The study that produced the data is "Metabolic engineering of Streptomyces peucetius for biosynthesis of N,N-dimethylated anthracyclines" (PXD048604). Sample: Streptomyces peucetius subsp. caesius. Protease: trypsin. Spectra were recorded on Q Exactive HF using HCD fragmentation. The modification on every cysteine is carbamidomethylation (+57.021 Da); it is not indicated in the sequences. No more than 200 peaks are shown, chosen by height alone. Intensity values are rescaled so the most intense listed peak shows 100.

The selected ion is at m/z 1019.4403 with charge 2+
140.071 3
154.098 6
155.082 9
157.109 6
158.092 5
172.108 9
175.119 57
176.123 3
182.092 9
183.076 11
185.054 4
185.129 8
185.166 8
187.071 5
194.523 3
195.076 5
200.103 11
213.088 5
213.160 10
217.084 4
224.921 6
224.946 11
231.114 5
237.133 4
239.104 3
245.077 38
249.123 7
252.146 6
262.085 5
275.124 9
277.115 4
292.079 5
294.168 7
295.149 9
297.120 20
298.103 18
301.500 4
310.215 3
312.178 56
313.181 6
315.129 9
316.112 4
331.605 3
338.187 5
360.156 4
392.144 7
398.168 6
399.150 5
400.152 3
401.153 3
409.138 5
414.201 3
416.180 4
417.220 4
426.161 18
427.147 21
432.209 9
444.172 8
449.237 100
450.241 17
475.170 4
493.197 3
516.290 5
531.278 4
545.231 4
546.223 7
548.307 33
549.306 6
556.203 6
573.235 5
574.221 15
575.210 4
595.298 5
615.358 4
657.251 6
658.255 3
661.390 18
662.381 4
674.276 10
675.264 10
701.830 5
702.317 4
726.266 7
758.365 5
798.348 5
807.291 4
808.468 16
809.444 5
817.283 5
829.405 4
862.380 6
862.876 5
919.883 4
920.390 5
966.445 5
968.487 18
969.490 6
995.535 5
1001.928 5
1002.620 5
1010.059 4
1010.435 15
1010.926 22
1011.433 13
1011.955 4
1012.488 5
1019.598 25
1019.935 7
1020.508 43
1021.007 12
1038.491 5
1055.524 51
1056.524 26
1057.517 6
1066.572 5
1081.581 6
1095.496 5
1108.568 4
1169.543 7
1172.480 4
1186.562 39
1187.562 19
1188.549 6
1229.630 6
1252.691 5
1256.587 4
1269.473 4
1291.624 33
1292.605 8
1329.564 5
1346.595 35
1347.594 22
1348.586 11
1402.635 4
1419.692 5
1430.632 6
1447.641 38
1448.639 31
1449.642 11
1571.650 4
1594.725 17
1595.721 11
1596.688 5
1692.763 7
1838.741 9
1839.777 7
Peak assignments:
m/z 157.109: y1-H2O
m/z 158.092: y1-NH3
m/z 172.108: a2
m/z 175.119: y1
m/z 176.123: y1 iso1
m/z 182.092: b2-H2O
m/z 183.076: b2-NH3
m/z 185.166: LV-CO internal
m/z 187.071: AD internal
m/z 200.103: b2
m/z 213.160: LV internal
m/z 217.084: DE-CO internal
m/z 231.114: FT-H2O internal
m/z 237.133: VH internal
m/z 245.077: DE internal
m/z 249.123: FT internal
m/z 262.085: TC internal
m/z 275.124: HH internal
m/z 292.079: CM internal
m/z 294.168: y2-H2O
m/z 295.149: y2-NH3
m/z 297.120: b3-H2O
m/z 298.103: b3-NH3
m/z 312.178: y2
m/z 313.181: y2 iso1
m/z 315.129: b3
m/z 316.112: ADE internal
m/z 392.144: DEF internal
m/z 416.180: a4
m/z 426.161: b4-H2O
m/z 427.147: b4-NH3
m/z 432.209: y3-NH3
m/z 444.172: b4
m/z 449.237: y3
m/z 450.241: y3 iso1
m/z 493.197: DEFT internal
m/z 531.278: y4-NH3
m/z 548.307: y4
m/z 549.306: y4 iso1
m/z 573.235: b5-H2O
m/z 574.221: b5-NH3
m/z 661.390: y5
m/z 674.276: b6-H2O
m/z 675.264: b6-NH3
m/z 862.380: y13++
m/z 862.876: y13++ iso1
m/z 968.487: y7
m/z 969.490: y7 iso1
m/z 1010.435: precursor-H2O++
m/z 1010.926: precursor-NH3++
m/z 1011.433: precursor-NH3++ iso1
m/z 1038.491: y8-NH3
m/z 1055.524: y8
m/z 1056.524: y8 iso1
m/z 1169.543: y9-NH3
m/z 1186.562: y9
m/z 1187.562: y9 iso1
m/z 1329.564: y10-NH3
m/z 1346.595: y10
m/z 1347.594: y10 iso1
m/z 1348.586: y10 iso2
m/z 1447.641: y11
m/z 1448.639: y11 iso1
m/z 1449.642: y11 iso2
Peptide call: QADEFTCMSCFLVHHR
How sure: 99%
Modifications: only the fixed ones; Molecular formula: C86H128N26O26S3; Calculated mass: 2036.8655 Da; Precursor mass error: +0.3 ppm; Explained intensity: 66%; Species: Streptomyces peucetius; Neutral mass: 2036.866 Da